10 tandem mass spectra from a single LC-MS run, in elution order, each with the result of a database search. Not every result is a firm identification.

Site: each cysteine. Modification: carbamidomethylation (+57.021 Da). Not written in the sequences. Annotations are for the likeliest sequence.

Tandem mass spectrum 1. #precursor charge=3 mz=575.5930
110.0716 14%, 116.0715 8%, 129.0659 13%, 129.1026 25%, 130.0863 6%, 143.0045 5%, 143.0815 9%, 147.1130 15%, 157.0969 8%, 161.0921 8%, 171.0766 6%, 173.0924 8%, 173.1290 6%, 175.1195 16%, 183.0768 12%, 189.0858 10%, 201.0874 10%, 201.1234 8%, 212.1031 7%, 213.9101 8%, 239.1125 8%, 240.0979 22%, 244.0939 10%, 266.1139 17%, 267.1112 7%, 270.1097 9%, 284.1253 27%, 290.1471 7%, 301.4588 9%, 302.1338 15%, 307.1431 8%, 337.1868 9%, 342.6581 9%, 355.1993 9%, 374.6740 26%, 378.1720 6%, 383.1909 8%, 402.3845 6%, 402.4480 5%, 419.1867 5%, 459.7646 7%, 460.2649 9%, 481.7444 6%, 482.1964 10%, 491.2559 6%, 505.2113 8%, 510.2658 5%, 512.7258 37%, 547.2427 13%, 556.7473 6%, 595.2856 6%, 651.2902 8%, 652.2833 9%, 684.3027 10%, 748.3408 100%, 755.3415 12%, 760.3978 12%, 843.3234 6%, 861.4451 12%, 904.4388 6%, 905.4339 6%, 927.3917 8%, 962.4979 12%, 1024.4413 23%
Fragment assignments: 175.1195 is y1 +R, 290.1471 is y2 +D, 419.1867 is y3 +E, 547.2427 is y4 +Q, 684.3027 is y5 +H, 342.6581 is y5 2+, 755.3415 is y6 +A, 378.1720 is y6 2+, 927.3917 is y8 +GD, 1024.4413 is y9 +P, 512.7258 is y9 2+, 239.1125 is b2-H2O, 240.0979 is b2-NH3, 482.1964 is b5-H2O, 595.2856 is b6-H2O, 244.0939 is internal AGD, 270.1097 is internal PGD, 355.1993 is internal LSPG, 110.0716 is H immonium
Suggested sequence: QQAGDLSPGDAHQEDR picked at isotope +1 - 0.99

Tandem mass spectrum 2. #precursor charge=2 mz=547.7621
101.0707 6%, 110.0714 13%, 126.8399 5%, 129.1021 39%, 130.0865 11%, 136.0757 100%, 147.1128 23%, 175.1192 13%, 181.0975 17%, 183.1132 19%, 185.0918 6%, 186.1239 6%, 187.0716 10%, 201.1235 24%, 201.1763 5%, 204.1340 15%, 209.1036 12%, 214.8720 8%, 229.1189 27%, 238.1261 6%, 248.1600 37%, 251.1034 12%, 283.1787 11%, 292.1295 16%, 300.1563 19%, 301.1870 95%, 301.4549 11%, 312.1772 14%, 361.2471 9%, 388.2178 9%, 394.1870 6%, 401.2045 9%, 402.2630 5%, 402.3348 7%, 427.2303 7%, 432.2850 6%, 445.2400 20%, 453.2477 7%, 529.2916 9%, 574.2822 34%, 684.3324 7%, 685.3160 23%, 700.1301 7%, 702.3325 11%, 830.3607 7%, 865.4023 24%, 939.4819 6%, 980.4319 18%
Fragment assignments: 147.1128 is y1 +K, 204.1340 is y2 +G, 301.1870 is y3 +P, 388.2178 is y4 +S, 445.2400 is y5 +G, 574.2822 is y6 +E, 865.4023 is y8 +YQ, 980.4319 is y9 +D, 229.1189 is b2 +LD, 129.1021 is y1-H2O, 130.0865 is y1-NH3, 186.1239 is y2-H2O, 283.1787 is y3-H2O, 427.2303 is y5-H2O, 684.3324 is y7-H2O, 685.3160 is y7-NH3, 201.1235 is a2, 185.0918 is internal SP, 187.0716 is internal EG, 292.1295 is internal YQ, 101.0707 is Q immonium, 136.0757 is Y immonium
Suggested sequence: LDYQEGSPGK picked at isotope +1 - 0.99

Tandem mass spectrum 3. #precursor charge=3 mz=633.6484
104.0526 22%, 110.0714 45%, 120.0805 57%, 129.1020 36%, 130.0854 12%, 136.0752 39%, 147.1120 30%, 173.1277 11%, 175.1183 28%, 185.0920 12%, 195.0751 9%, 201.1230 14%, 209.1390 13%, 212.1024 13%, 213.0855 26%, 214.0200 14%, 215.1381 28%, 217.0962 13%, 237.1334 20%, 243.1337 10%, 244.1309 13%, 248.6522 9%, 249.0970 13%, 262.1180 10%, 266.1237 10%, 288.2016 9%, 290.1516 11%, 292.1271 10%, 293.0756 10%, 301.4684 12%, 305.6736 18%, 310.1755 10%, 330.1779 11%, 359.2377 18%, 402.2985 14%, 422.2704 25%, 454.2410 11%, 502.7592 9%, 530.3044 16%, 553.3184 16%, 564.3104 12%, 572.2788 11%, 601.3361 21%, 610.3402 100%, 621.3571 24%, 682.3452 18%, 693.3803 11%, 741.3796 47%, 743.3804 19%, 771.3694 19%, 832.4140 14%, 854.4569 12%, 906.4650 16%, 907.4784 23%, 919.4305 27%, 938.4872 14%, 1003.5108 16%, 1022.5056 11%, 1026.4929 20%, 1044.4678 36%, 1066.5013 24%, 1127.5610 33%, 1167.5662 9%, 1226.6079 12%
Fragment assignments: 175.1183 is y1 +R, 288.2016 is y2 +I, 359.2377 is y3 +A, 248.6522 is y4 2+ +H, 553.3184 is y5 +G, 610.3402 is y6 +G, 305.6736 is y6 2+, 741.3796 is y7 +M, 854.4569 is y8 +L, 1127.5610 is y11 +TGD, 682.3452 is y13 2+ +HV, 244.1309 is b3 +SGV, 771.3694 is b7, 1044.4678 is b10 +TGD, 743.3804 is a7, 266.1237 is internal GHA, 104.0526 is M immonium, 110.0714 is H immonium, 136.0752 is Y immonium
Suggested sequence: SGVYQHVTGDLMGGHAIR picked at isotope +1 - 0.99

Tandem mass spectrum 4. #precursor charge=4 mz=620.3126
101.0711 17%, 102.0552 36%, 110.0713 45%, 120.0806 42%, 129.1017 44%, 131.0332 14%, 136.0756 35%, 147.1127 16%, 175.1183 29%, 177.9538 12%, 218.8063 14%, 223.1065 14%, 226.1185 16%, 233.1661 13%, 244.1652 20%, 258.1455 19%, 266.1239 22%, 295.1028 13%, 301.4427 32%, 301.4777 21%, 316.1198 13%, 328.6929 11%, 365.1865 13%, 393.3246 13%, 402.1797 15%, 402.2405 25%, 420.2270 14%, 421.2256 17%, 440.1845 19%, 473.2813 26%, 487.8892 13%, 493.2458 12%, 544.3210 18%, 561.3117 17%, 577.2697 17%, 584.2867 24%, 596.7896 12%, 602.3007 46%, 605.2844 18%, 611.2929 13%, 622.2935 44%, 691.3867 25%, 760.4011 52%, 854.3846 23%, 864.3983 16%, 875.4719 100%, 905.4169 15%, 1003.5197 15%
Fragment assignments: 175.1183 is y1 +R, 402.2405 is y3 +LN, 473.2813 is y4 +A, 544.3210 is y5 +A, 691.3867 is y6 +F, 875.4719 is y8 +PS, 1003.5197 is y9 +Q, 365.1865 is b3 +VHQ, 493.2458 is b4 +Q, 622.2935 is b5 +E, 760.4011 is y7-H2O, 226.1185 is internal QP, 258.1455 is internal GIS, 266.1239 is internal HQ, 440.1845 is internal SSHQ, 101.0711 is Q immonium, 102.0552 is E immonium, 110.0713 is H immonium, 120.0806 is F immonium
Suggested sequence: VHQQELEEGISSHQPSFAALNR picked at isotope +1 - 0.90

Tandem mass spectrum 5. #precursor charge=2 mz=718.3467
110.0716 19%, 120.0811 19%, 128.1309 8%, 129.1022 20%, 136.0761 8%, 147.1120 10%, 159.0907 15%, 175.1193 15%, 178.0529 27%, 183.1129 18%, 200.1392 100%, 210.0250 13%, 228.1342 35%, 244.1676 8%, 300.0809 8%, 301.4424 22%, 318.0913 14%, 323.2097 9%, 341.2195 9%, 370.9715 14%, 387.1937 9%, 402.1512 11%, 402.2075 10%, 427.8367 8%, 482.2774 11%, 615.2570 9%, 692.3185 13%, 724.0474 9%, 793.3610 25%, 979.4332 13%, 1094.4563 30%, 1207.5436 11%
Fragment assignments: 147.1120 is y1 +K, 692.3185 is y6, 793.3610 is y7 +T, 979.4332 is y8 +W, 1094.4563 is y9 +D, 1207.5436 is y10 +L, 228.1342 is b2 +NI, 341.2195 is b3 +L, 129.1022 is y1-H2O, 387.1937 is y3-NH3, 323.2097 is b3-H2O, 200.1392 is a2, 159.0907 is W immonium
Suggested sequence: NILDWTSSNQEK picked at isotope +1 - 0.99

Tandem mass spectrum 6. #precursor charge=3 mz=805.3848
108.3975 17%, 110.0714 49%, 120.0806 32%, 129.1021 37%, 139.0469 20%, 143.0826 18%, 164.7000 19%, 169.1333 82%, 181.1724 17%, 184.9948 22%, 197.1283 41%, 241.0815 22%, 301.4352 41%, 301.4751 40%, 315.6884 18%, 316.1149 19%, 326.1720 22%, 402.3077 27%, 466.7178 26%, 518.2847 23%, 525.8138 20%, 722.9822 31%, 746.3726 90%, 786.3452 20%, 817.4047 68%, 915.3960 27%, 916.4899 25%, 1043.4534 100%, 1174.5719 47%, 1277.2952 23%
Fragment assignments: 518.2847 is y4, 746.3726 is y6 +PM, 817.4047 is y7 +A, 916.4899 is y8 +V, 1174.5719 is y10 +EE, 786.3452 is b6, 915.3960 is b7 +E, 1043.4534 is b8 +Q, 129.1021 is y1-H2O, 169.1333 is internal PV-CO, 197.1283 is internal PV, 326.1720 is internal PVE, 110.0714 is H immonium
Suggested sequence: VWAHYEEQPVEEVAPMLEEK picked at isotope +1 - 0.90

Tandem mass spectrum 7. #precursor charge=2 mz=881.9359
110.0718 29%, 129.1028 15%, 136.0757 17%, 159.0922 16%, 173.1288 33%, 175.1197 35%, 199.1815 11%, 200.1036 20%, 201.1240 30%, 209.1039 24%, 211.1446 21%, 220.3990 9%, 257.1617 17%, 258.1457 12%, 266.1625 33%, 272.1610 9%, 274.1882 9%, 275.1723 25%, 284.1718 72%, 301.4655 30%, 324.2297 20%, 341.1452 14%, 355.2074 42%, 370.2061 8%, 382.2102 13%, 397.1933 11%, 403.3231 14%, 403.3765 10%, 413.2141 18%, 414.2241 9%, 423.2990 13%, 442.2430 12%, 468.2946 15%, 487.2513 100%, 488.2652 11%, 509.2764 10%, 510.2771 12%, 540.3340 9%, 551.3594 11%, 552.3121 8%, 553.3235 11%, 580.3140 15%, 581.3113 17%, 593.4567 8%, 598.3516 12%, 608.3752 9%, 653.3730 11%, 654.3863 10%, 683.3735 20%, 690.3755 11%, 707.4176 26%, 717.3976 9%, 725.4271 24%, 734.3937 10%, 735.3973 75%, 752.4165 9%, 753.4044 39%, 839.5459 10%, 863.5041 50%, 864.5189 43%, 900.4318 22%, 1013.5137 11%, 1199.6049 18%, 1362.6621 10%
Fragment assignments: 275.1723 is y2 +QK, 487.2513 is y4 +PD, 683.3735 is y6 +PV, 900.4318 is y8 +GC, 1013.5137 is y9 +L, 1199.6049 is y10 +W, 1362.6621 is y11 +Y, 201.1240 is b2 +SI, 272.1610 is b3 +A, 129.1028 is y1-H2O, 257.1617 is y2-H2O, 258.1457 is y2-NH3, 382.2102 is b4-H2O, 173.1288 is a2, 341.1452 is internal PDQ, 136.0757 is Y immonium, 159.0922 is W immonium
Suggested sequence: SIAQYWLGCPVPDQK picked at isotope +1 - 0.99

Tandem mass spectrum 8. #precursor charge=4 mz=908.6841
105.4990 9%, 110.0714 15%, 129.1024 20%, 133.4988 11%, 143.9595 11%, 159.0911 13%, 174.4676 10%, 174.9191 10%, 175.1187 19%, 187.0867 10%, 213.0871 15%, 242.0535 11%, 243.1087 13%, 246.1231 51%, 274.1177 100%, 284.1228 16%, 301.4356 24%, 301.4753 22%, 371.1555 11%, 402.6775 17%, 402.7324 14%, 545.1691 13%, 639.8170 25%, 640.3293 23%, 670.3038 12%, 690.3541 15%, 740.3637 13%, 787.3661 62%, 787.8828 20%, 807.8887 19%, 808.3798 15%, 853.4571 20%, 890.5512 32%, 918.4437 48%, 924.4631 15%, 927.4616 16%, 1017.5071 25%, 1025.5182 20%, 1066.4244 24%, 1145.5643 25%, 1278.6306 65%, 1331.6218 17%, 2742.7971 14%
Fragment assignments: 175.1187 is y1 +R, 740.3637 is y6, 853.4571 is y7 +L, 1278.6306 is y11, 639.8170 is y11 2+, 690.3541 is y12 2+ +T, 927.4616 is y16 2+, 274.1177 is b2 +SW, 918.4437 is y16-H2O 2+, 246.1231 is a2, 243.1087 is internal NQ, 110.0714 is H immonium, 159.0911 is W immonium
Suggested sequence: SWVNQMESQTGEASKLPYDVTPEQALAHEEVR picked at isotope +2 - 0.45; SWVN[+0.9840]QMESQTGEASKLPYDVTPEQALAHEEVR picked at isotope +1 - 0.10; something unlisted - 0.45
Either deamidation, or the instrument picked a heavier isotope.

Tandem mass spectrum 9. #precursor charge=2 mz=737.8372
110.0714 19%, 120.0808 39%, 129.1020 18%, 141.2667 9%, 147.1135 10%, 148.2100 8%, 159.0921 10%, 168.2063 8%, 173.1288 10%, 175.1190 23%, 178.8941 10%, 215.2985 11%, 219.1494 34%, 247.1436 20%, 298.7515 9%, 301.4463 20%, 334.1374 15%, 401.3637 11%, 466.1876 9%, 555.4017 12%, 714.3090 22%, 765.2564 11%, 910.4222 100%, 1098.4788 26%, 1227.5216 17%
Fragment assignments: 175.1190 is y1 +R, 466.1876 is y3 +MC, 714.3090 is y5 +TF, 910.4222 is y7 +PV, 1098.4788 is y9 +GM, 1227.5216 is y10 +E, 247.1436 is b2 +VF, 219.1494 is a2, 334.1374 is internal FEG, 120.0808 is F immonium
Suggested sequence: VFEGMPVTFMCR picked at isotope +1 - 0.99

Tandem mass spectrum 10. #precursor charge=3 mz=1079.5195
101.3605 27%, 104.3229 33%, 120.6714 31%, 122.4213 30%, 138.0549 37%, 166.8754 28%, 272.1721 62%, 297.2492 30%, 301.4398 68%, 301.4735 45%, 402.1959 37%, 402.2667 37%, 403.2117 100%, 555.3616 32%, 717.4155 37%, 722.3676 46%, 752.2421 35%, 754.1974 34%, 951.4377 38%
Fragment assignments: 272.1721 is y2 +PR, 403.2117 is y3 +M, 722.3676 is y6 +YGV
Suggested sequence: VAEDLESEGLMAEEVQAVQQQEVYGVMPR picked at isotope +2 - 0.55; something unlisted - 0.45

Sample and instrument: Biological source: Sus scrofa domesticus. Protease for the digest: trypsin. Fragmentation by HCD; spectra measured on Q Exactive HF.